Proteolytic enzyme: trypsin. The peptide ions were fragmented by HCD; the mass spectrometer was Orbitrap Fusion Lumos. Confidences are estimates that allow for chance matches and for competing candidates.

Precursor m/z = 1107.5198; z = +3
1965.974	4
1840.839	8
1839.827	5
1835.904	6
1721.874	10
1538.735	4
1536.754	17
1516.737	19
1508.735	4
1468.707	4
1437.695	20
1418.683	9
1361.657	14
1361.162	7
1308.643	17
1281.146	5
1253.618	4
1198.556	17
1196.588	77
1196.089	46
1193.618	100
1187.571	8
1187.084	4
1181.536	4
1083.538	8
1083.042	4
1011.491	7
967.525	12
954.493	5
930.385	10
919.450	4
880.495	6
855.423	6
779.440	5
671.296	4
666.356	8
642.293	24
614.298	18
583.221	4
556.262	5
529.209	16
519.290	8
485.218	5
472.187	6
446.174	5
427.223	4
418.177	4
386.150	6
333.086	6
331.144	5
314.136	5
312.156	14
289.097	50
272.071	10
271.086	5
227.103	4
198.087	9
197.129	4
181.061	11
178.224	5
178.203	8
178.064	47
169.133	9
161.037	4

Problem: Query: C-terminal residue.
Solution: R, arginine.

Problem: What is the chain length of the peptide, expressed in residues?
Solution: The peptide is 30 residues long.

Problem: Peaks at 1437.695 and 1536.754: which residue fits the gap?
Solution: That is a gap of 99.059, so it matches valine (V) (residue mass 99.068).

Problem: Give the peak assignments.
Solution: 169.133 = PV-CO internal, 197.129 = PV internal, 227.103 = PE internal, 271.086 = b(2)-H2O, 272.071 = b(2)-NH3, 289.097 = b(2), 312.156 = PVD internal, 314.136 = PES internal, 331.144 = C(+57.02)GI internal, 333.086 = DC(+57.02)G internal, 386.150 = b(3), 427.223 = IPES internal, 446.174 = DC(+57.02)GI internal, 472.187 = PVDC(+57.02) internal, 485.218 = b(4), 519.290 = y(5), 529.209 = PVDC(+57.02)G internal, 556.262 = PESIE internal, 583.221 = b(5)-NH3, 642.293 = PVDC(+57.02)GI internal, 666.356 = y(6), 779.440 = y(7), 880.495 = y(8), 930.385 = b(8), 967.525 = y(9), 1011.491 = y(28)(3+), 1083.042 = y(20)(2+), 1083.538 = y(20)(2+)+i, 1187.084 = y(22)-H2O(2+), 1187.571 = y(22)-NH3(2+), 1193.618 = y(11), 1196.089 = y(22)(2+), 1196.588 = y(22)(2+)+i, 1281.146 = y(24)(2+), 1308.643 = y(12), 1361.162 = y(25)(2+), 1361.657 = y(25)(2+)+i, 1418.683 = y(26)(2+), 1437.695 = y(13), 1516.737 = y(28)(2+), 1536.754 = y(14), 1721.874 = y(16), 1835.904 = y(17)

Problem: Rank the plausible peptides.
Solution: C(+57.02)QPVDC(+57.02)GIPESIENGKVEDPESTLFGSVTR (99%)